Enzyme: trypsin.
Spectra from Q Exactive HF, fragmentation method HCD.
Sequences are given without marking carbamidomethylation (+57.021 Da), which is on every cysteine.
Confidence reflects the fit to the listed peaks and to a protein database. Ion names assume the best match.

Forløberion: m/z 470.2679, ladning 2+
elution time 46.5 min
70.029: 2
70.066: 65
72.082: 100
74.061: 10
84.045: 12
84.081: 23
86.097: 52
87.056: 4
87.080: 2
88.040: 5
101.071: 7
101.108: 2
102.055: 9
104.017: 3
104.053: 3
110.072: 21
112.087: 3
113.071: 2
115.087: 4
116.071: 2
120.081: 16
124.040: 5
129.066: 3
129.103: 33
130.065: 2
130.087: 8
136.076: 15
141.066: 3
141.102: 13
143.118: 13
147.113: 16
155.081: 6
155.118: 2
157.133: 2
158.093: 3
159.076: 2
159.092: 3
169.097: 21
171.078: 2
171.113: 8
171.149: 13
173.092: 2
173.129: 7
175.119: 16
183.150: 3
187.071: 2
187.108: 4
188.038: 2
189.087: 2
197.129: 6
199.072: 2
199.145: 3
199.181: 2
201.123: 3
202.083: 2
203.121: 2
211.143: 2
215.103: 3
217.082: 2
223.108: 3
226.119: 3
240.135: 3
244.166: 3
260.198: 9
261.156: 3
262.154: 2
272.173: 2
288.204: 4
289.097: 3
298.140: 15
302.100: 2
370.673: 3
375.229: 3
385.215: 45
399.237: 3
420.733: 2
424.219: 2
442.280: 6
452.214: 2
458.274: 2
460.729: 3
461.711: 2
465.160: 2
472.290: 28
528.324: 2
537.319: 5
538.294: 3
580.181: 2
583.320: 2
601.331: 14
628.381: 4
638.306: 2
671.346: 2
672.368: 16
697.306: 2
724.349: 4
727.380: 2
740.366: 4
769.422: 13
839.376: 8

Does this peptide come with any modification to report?
Negative.

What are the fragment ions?
y1 +R 175.119, y2 +S 262.154, y4 +PL 472.290, y5 +E 601.331, y6 +A 672.368, y7 +P 769.422, y7++ 385.215, y8++ +A 420.733, b2 +VA 171.113, y1-NH3 158.093, y5-H2O 583.320, a2 143.118, int. AP-CO 141.102, int. AP 169.097, int. LS-CO 173.129, int. PL-CO 183.150, int. LS 201.123, int. PL 211.143, int. APA 240.135, int. PAE 298.140, immonium P 70.066, immonium V 72.082, immonium E-H2O 84.045, immonium L/I 86.097, immonium E 102.055, immonium R-NH3 112.087

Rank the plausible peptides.
VAPAEPLSR (confidence 0.99)

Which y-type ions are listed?
y1, y2, y4, y5, y6, y7 and y8.